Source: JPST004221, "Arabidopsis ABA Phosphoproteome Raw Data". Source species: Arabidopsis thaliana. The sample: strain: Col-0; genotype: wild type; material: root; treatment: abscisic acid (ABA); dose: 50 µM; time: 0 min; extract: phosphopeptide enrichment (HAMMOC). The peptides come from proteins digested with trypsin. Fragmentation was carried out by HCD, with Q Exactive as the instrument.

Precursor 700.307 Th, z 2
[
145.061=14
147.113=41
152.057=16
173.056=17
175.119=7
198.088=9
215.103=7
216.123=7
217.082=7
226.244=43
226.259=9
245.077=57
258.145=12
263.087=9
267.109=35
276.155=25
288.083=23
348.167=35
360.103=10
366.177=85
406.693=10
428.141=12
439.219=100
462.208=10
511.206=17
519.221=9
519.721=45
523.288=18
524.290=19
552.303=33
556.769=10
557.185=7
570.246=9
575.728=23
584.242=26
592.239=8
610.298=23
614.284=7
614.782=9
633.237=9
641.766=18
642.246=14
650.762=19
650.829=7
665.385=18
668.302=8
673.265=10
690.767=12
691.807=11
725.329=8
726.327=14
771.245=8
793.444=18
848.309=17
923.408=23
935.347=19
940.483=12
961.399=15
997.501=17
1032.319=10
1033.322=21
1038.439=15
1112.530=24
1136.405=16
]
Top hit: DGDN(+0.98)GM(+15.99)QLIYEK, almost certain, 99%
Chemical formula: C58H90N14O24S; Calculated mass: 1398.5973 Da; Explained intensity: 34%; Backbone bonds with an ion: 10 of 11; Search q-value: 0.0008; Protein: Uridine/cytidine kinase UKL1, chloroplastic (UKL2, Q9LK34); Position in protein: 377-388; Species: Arabidopsis thaliana; Neutral mass: 1398.599 Da
Explained peaks: [(145.061, "a2+"), (147.113, "y1+"), (173.056, "b2+"), (258.145, "y2-H2O+"), (276.155, "y2+"), (288.083, "b3+"), (439.219, "y3+"), (552.303, "y4+"), (556.769, "y9++"), (614.284, "y10++"), (614.782, "y10++ iso1"), (665.385, "y5+"), (668.302, "precursor-CH4SO++"), (793.444, "y6+"), (848.309, "b8+"), (940.483, "y7+"), (961.399, "b9+"), (997.501, "y8+"), (1112.530, "y9+")]